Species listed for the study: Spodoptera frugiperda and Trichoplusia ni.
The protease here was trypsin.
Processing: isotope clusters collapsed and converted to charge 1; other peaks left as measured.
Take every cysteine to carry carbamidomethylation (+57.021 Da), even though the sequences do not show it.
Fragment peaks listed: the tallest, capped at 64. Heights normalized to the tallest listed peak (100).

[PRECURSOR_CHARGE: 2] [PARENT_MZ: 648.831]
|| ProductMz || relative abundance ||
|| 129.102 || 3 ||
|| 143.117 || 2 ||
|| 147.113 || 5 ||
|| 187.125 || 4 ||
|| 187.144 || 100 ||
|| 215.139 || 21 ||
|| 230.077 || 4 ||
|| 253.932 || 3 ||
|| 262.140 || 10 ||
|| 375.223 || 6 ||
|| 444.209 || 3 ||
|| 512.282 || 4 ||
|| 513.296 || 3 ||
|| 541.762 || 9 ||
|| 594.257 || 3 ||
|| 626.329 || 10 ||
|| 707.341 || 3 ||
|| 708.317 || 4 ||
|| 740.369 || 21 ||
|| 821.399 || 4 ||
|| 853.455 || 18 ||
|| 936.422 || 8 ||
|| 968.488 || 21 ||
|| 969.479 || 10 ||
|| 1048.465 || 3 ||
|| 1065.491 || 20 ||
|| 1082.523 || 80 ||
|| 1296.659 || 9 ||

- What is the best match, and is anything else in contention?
  TLNDLNNHLDK (prob. 99%)

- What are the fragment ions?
  a2 187.14; y9 1082.52; y8 968.49; y6 740.37; b2 215.14; y9-17 1065.49; y7 853.46; y5 626.33; y2 262.14; y9(2+) 541.76; precursor 1296.66; y3 375.22; y1 147.11; ND internal 230.08; y4 512.28; b4 444.21; y1-18 129.10

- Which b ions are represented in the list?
  b2 and b4.